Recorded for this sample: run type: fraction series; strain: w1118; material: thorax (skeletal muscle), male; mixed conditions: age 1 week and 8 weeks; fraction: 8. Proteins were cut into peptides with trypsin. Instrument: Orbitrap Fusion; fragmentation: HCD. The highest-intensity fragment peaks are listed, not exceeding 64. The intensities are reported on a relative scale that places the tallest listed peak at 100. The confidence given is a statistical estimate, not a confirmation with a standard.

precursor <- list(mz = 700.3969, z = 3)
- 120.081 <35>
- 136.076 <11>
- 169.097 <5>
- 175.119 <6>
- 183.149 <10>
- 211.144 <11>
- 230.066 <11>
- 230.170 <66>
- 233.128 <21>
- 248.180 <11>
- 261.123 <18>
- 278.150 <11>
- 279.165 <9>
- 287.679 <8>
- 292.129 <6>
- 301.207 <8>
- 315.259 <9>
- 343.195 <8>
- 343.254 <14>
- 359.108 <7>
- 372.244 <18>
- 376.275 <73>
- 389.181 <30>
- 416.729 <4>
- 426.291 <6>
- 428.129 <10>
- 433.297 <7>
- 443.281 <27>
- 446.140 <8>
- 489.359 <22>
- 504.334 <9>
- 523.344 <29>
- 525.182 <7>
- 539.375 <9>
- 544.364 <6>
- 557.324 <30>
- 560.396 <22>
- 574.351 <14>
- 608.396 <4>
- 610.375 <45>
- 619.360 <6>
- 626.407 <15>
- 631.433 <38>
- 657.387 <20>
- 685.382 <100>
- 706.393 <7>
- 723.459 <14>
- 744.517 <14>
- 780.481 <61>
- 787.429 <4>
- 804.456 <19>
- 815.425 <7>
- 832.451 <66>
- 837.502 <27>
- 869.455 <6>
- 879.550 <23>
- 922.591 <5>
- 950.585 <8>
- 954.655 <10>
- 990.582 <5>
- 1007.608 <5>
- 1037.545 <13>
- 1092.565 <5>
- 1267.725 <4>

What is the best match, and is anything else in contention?
[+229.1629]-AAANQFPYQVGLSFK[+229.1629], confident, 99%

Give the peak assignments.
120.081	imm. F
136.076	imm. Y
230.170	tag ion
233.128	internal-PY-28
261.123	internal-PY
292.129	internal-YQ
301.207	b1
372.244	b2
376.275	y1
389.181	internal-PYQ
443.281	b3
523.344	y2
557.324	b4
610.375	y3
657.387	a5
685.382	b5
723.459	y4
780.481	y5
804.456	a6
815.425	b6-17
832.451	b6
879.550	y6
990.582	y7-17
1007.608	y7
1092.565	b8
1267.725	y9

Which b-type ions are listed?
b1, b2, b3, b4, b5, b6 and b8.

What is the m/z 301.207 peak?
m/z 301.207 corresponds to b1, i.e. the first residue (A), charge 1+.